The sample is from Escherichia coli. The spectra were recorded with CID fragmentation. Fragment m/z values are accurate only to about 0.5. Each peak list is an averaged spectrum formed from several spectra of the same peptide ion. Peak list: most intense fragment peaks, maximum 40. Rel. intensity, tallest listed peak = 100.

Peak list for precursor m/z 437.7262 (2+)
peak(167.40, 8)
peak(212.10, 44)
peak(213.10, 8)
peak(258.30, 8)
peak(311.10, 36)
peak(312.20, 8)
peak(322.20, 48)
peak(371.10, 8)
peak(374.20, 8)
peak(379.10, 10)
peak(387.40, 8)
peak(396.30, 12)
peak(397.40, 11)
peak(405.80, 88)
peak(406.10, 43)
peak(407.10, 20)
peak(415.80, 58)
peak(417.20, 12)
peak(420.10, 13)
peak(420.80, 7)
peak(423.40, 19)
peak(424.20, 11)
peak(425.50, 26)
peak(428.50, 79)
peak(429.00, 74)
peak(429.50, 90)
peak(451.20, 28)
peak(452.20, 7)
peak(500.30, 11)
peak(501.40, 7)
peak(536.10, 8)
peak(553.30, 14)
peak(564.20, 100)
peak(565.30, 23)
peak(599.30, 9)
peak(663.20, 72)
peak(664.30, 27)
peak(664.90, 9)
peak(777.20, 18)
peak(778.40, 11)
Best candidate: PNVIEM[Oxidation]R [firm, 99%]
PTMs: oxidation on M6 | Chemical formula: C36H63N11O12S | Monoisotopic mass: 873.4378 Da | Matched intensity: 58% | Bond coverage: 5 of 6 | Order not shown by the fragments: M6-R7
Fragment assignments: 212.10: b2, 311.10: b3, 322.20: y2, 406.10: b4-H2O, 428.50: parent-H2O(2+), 429.50: parent-NH3(2+), 451.20: y3, 452.20: y3 13C, 536.10: b5-NH3, 553.30: b5, 564.20: y4, 565.30: y4 13C, 663.20: y5, 664.30: y5 13C, 777.20: y6